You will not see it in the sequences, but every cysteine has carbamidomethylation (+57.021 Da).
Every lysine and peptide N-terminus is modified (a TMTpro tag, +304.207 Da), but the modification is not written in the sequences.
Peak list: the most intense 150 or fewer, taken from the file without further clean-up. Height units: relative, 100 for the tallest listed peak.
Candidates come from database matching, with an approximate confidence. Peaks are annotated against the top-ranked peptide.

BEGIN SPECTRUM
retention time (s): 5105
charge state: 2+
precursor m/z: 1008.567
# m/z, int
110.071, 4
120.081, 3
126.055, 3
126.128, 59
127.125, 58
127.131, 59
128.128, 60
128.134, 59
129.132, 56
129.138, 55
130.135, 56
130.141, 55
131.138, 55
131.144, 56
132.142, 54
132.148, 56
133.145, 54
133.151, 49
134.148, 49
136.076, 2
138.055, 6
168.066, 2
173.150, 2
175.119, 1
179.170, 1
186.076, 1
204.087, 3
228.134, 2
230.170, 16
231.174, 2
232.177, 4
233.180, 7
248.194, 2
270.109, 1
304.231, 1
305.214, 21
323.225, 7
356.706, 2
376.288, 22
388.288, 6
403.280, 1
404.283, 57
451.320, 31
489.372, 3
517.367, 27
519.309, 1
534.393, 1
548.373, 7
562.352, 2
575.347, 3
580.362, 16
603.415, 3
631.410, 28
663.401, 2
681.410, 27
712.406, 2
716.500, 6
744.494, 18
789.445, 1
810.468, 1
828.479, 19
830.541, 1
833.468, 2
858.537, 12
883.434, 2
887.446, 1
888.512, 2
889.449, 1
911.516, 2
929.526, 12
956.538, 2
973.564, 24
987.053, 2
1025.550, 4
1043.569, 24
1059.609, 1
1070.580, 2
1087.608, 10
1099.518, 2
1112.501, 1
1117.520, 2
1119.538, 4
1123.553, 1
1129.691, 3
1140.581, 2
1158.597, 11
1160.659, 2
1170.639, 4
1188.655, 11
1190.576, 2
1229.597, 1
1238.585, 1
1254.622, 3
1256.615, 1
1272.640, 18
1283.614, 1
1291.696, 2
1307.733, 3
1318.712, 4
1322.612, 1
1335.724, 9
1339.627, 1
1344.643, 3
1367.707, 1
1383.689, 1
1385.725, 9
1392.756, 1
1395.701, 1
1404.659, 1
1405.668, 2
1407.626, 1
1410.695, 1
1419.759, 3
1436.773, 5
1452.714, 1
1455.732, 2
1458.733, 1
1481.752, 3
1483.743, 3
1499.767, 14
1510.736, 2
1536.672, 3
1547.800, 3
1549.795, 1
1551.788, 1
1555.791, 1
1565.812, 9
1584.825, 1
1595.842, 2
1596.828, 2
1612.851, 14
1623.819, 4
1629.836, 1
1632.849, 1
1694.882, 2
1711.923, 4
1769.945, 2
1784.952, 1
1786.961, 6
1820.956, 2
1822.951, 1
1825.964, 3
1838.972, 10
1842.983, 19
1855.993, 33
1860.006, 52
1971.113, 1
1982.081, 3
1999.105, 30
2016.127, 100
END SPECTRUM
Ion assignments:
mz,ion
451.320,y1 +K
580.362,y2 +E
681.410,y3 +T
828.479,y4 +F
929.526,y5 +T
1043.569,y6 +N
1158.597,y7 +D
1272.640,y8 +N
1385.725,y9 +L
1499.767,y10 +N
1612.851,y11 +I
404.283,b1 +V
517.367,b2 +I
631.410,b3 +N
744.494,b4 +L
858.537,b5 +N
973.564,b6 +D
1087.608,b7 +N
1188.655,b8 +T
1335.724,b9 +F
1436.773,b10 +T
1565.812,b11 +E
562.352,y2-H2O
663.401,y3-H2O
810.468,y4-H2O
911.516,y5-H2O
1025.550,y6-H2O
1140.581,y7-H2O
1254.622,y8-H2O
1367.707,y9-H2O
1481.752,y10-H2O
956.538,b6-NH3
1070.580,b7-NH3
1170.639,b8-H2O
1547.800,b11-H2O
376.288,a1
489.372,a2
603.415,a3
716.500,a4
830.541,a5
1059.609,a7
1160.659,a8
1307.733,a9
2016.127,prec
228.134,internal IN
120.081,imm. F
305.214,cleaved tag
126.128,reporter
127.125,reporter
127.131,reporter
128.128,reporter
128.134,reporter
129.132,reporter
129.138,reporter
130.135,reporter
130.141,reporter
131.138,reporter
131.144,reporter
132.142,reporter
132.148,reporter
133.145,reporter
133.151,reporter
134.148,reporter
Rank 1: VINLNDNTFTEK [very strong]
Backbone bonds with an ion: 11 of 11
Residues the ladder does not order: none

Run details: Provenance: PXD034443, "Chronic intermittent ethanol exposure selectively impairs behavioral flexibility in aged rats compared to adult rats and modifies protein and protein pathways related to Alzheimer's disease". Sample: Rattus norvegicus. The sample: material: hippocampus; time: young adult (8 weeks old at start); tmt mix: ethanol gavage and water gavage rats; fraction: 7. The digestion used trypsin. Spectra were acquired on Q Exactive HF.